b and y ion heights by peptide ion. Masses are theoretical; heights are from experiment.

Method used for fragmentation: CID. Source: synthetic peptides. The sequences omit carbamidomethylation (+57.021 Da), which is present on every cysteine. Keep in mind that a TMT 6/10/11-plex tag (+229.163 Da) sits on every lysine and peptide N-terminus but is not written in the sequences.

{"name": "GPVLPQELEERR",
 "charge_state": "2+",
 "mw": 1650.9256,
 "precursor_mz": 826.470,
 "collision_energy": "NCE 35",
 "ms2": [[287.192, 8, "b1"], [331.220, 11, "y2"], [460.263, 13, "y3"], [483.313, 23, "b3"], [528.775, 2, "y8++"], [596.397, 49, "b4"], [683.378, 19, "y11++"], [702.389, 19, "y5"], [739.414, 57, "b11++"], [950.551, 26, "b7"], [1056.543, 26, "y8"], [1063.635, 6, "b8"], [1169.627, 6, "y9"], [1192.677, 34, "b9"], [1321.720, 43, "b10"], [1365.749, 4, "y11"], [1477.821, 100, "b11"]]}

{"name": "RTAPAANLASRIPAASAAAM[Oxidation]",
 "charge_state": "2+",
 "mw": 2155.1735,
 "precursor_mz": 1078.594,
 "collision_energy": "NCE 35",
 "ms2": [[386.271, 5, "b1"], [487.319, 2, "b2"], [558.356, 5, "b3"], [591.843, 1, "b10++"], [623.335, 1, "y13++"], [655.409, 6, "b4"], [669.894, 15, "b11++"], [705.324, 8, "y8"], [726.446, 11, "b5"], [774.962, 2, "b13++"], [797.483, 5, "b6"], [810.481, 11, "b14++"], [818.408, 4, "y9"], [835.438, 1, "y18++"], [845.999, 12, "b15++"], [885.962, 3, "y19++"], [889.515, 7, "b16++"], [911.526, 15, "b7"], [925.034, 13, "b17++"], [960.552, 33, "b18++"], [974.509, 4, "y10"], [996.071, 78, "b19++"], [1024.610, 100, "b8"], [1061.541, 21, "y11"], [1095.647, 5, "b9"], [1132.578, 1, "y12"], [1182.679, 3, "b10"], [1245.662, 3, "y13"], [1338.780, 7, "b11"], [1359.705, 2, "y14"], [1430.742, 2, "y15"], [1451.864, 6, "b12"], [1598.832, 5, "y17"], [1669.869, 4, "y18"], [1770.917, 5, "y19"]]}

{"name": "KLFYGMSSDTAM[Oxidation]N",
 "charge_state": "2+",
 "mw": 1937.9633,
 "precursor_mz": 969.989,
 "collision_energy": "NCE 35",
 "ms2": [[587.428, 5, "b1"], [599.857, 3, "b6++"], [643.373, 3, "b7++"], [686.889, 2, "b8++"], [700.512, 3, "b2"], [741.272, 1, "y7"], [744.402, 33, "b9++"], [794.926, 19, "b10++"], [830.444, 23, "b11++"], [847.581, 7, "b3"], [872.312, 21, "y8"], [903.962, 21, "b12++"], [929.334, 100, "y9"], [1010.644, 7, "b4"], [1067.665, 3, "b5"], [1092.397, 1, "y10"], [1198.706, 7, "b6"], [1285.738, 4, "b7"], [1372.770, 2, "b8"], [1487.797, 4, "b9"], [1588.844, 2, "b10"], [1659.882, 3, "b11"]]}

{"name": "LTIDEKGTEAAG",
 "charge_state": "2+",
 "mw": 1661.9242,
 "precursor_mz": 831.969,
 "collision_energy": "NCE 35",
 "ms2": [[343.254, 12, "b1"], [444.302, 9, "b2"], [505.225, 2, "y6"], [557.386, 7, "b3"], [579.860, 10, "b6++"], [608.371, 7, "b7++"], [658.895, 19, "b8++"], [660.846, 3, "y11++"], [672.413, 69, "b4"], [723.416, 93, "b9++"], [758.935, 61, "b10++"], [794.453, 100, "b11++"], [801.456, 16, "b5"], [862.483, 10, "y7"], [991.526, 48, "y8"], [1106.553, 14, "y9"], [1158.714, 2, "b6"], [1219.637, 5, "y10"], [1320.684, 18, "y11"]]}

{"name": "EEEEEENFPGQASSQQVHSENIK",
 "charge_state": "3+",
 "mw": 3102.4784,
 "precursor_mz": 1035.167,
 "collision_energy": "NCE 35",
 "ms2": [[359.213, 8, "b1"], [376.276, 25, "y1"], [478.772, 12, "y6++"], [488.255, 8, "b2"], [489.360, 10, "y2"], [528.306, 4, "y7++"], [603.403, 22, "y3"], [617.298, 8, "b3"], [656.365, 8, "y9++"], [699.881, 6, "y10++"], [732.445, 20, "y4"], [743.397, 22, "y11++"], [746.341, 14, "b4"], [778.915, 18, "y12++"], [819.477, 59, "y5"], [842.944, 8, "y13++"], [871.455, 4, "y14++"], [875.383, 20, "b5"], [919.982, 88, "y15++"], [956.536, 76, "y6"], [993.516, 27, "y16++"], [1004.426, 76, "b6"], [1050.537, 6, "y17++"], [1055.605, 18, "y7"], [1115.058, 4, "y18++"], [1118.469, 35, "b7"], [1143.011, 20, "b18++"], [1179.580, 6, "y19++"], [1183.663, 14, "y8"], [1186.527, 18, "b19++"], [1244.101, 6, "y20++"], [1251.049, 10, "b20++"], [1265.537, 100, "b8"], [1308.070, 10, "b21++"], [1308.622, 14, "y21++"], [1362.590, 4, "b9"], [1364.612, 37, "b22++"], [1373.144, 8, "y22++"], [1398.754, 6, "y10"], [1419.611, 6, "b10"], [1485.786, 10, "y11"], [1547.670, 12, "b11"], [1556.823, 8, "y12"], [1618.707, 10, "b12"], [1741.903, 4, "y14"], [1838.956, 6, "y15"]]}

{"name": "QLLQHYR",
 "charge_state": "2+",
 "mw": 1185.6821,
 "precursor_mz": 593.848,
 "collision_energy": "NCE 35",
 "ms2": [[175.119, 7, "y1"], [302.154, 2, "y4++"], [338.182, 10, "y2"], [358.229, 23, "b1"], [358.696, 5, "y5++"], [415.238, 23, "y6++"], [425.261, 30, "b5++"], [471.313, 26, "b2"], [475.241, 15, "y3"], [506.793, 43, "b6++"], [584.397, 100, "b3"], [603.300, 8, "y4"], [712.456, 46, "b4"], [716.384, 18, "y5"], [829.468, 26, "y6"], [849.514, 21, "b5"], [1012.578, 18, "b6"]]}

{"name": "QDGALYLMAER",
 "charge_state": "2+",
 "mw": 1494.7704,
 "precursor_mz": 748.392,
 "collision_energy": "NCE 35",
 "ms2": [[304.162, 1, "y2"], [358.229, 19, "b1"], [375.199, 4, "y3"], [473.256, 70, "b2"], [506.239, 6, "y4"], [530.277, 6, "b3"], [601.314, 15, "b4"], [619.323, 8, "y5"], [714.398, 28, "b5"], [782.387, 11, "y6"], [877.462, 36, "b6"], [895.471, 9, "y7"], [966.508, 5, "y8"], [990.546, 30, "b7"], [1023.529, 100, "y9"], [1121.586, 17, "b8"], [1138.556, 26, "y10"], [1192.623, 9, "b9"], [1321.666, 19, "b10"]]}

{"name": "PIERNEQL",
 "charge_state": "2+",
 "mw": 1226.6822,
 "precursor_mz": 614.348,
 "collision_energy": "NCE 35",
 "ms2": [[363.229, 11, "b4++"], [420.250, 20, "b5++"], [440.307, 16, "b2"], [484.772, 64, "b6++"], [503.246, 2, "y4"], [548.801, 100, "b7++"], [569.350, 36, "b3"], [659.347, 16, "y5"], [725.451, 4, "b4"], [788.390, 7, "y6"], [901.474, 5, "y7"], [968.536, 5, "b6"]]}

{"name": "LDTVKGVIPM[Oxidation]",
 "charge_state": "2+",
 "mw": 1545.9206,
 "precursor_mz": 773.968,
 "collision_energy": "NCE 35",
 "ms2": [[263.106, 8, "y2"], [343.254, 1, "b1"], [376.190, 2, "y3"], [458.281, 6, "b2"], [508.331, 3, "b5++"], [536.842, 3, "b6++"], [586.376, 23, "b7++"], [642.918, 100, "b8++"], [658.397, 2, "b4"], [691.445, 7, "b9++"], [889.538, 1, "y6"], [1015.655, 2, "b5"], [1089.654, 5, "y8"], [1171.745, 7, "b7"], [1204.681, 1, "y9"], [1284.829, 27, "b8"]]}